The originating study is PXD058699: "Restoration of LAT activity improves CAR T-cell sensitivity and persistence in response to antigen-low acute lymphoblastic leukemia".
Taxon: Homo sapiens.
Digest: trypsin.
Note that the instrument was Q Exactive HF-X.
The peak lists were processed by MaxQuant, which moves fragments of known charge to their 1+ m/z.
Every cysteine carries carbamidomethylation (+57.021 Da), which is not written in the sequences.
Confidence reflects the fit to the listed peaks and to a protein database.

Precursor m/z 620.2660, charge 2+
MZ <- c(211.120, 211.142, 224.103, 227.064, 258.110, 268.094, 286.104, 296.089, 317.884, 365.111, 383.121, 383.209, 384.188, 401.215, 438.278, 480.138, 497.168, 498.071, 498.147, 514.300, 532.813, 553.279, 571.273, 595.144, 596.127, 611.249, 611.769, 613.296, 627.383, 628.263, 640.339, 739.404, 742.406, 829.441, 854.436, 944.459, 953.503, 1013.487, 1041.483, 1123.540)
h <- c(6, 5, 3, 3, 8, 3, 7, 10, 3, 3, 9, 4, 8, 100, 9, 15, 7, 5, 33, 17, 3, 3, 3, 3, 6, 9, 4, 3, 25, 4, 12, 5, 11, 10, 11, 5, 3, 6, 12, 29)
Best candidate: QS[+79.9663]DSDLIPER
Confidence: confident, 99%
Theoretical neutral mass: 1238.5180 Da | Precursor mass error: -0.5 ppm | Explained intensity: 48% | Bonds covered: 6 of 9 | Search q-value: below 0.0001 | Source protein: TBC1 domain family member 14 (TBC1D14, Q9P2M4) | Location: 90-99 | Measured neutral mass: 1238.517 Da
Fragment annotation:
y3 401.215
y4 514.300
y5 627.383
y6 742.406
y7 829.441
y8 944.459
y3-H2O 383.209
y3-NH3 384.188
y9-H3PO4 1013.487
b5-H2O 595.144
b5-NH3 596.127
b6-H3PO4 628.263
prec-H3PO4++ 571.273
internal-IP 211.142